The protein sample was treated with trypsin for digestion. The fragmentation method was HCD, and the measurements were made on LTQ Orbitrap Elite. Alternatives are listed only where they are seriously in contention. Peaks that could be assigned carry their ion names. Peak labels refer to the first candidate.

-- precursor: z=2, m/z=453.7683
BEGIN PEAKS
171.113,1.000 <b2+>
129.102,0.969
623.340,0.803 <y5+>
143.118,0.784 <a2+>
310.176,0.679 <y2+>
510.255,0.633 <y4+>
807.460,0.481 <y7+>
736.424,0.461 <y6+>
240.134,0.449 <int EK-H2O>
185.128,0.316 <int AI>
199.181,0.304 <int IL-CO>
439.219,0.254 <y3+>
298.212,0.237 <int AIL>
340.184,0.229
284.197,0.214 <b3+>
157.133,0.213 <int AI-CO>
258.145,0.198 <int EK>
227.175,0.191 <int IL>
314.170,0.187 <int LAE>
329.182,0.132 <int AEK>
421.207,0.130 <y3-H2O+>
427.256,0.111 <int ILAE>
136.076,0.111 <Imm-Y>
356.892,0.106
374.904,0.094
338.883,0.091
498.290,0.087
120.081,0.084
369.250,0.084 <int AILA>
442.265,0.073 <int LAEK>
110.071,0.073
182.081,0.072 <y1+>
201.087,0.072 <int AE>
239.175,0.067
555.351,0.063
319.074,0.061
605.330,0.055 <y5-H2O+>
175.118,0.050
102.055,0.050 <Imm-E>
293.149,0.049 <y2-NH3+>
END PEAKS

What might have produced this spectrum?
VAILAEKY
Probability correct: 99%